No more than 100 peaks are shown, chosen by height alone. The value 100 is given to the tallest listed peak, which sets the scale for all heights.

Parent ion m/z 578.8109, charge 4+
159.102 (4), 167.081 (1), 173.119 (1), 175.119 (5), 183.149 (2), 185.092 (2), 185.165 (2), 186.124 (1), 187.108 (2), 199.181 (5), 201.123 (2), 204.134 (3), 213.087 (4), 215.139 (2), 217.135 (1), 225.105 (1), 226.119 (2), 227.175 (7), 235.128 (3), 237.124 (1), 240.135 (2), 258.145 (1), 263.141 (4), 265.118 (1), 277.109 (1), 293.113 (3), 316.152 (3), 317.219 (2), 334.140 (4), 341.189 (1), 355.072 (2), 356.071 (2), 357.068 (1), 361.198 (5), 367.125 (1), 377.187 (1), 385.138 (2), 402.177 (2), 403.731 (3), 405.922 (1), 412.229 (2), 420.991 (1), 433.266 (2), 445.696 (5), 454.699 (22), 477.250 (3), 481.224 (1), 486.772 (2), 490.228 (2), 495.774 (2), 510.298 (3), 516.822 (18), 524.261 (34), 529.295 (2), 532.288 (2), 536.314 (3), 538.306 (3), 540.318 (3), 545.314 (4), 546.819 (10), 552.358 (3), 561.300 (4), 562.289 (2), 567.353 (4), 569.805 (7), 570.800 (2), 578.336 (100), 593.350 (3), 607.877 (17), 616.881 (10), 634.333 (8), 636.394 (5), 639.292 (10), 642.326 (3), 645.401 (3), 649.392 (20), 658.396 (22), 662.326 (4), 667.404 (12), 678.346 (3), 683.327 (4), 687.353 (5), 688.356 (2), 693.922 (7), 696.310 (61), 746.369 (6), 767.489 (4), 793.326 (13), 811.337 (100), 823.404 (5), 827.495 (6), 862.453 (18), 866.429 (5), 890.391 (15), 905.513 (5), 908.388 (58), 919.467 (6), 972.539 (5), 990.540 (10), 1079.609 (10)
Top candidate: ILVKGIRHDVTTAPDGDYWR, 99%
PTMs: none | Formula: C104H162N30O30 | Theoretical neutral mass: 2311.2073 Da | Mass error: +3.1 ppm | Explained intensity: 55% | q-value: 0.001 | From protein: Carboxypeptidase Z (Cpz, Q8R4V4) | Protein positions: 528-547 | Organism: Mus musculus | Order taken from the database: V3-D9, V10-T11
What each peak is:
y1	175.119
y2	361.198
y3	524.261
y4	639.292
y5	696.310
y6	811.337
y7	908.388
y7++	454.699
b2	227.175
b9++	516.822
b11++	616.881
b12++	667.404
y6-H2O	793.326
y7-H2O	890.391
y7-H2O++	445.696
b11-H2O++	607.877
b12-H2O++	658.396
b13-H2O++	693.922
a2	199.181
int(PD-CO)	185.092
int(KG)	186.124
int(VT)	201.123
int(PD)	213.087
int(DVT)	316.152
int(PDGD)	385.138

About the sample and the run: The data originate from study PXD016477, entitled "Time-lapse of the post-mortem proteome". The sample was sourced from Mus musculus. Experimental condition: strain: CBB6F1; material: mandible (dentary); genotype: wild type; treatment: post-mortem at 21 °C; time: 24 h post-mortem. Protein cleavage by trypsin. Instrument used: Q Exactive.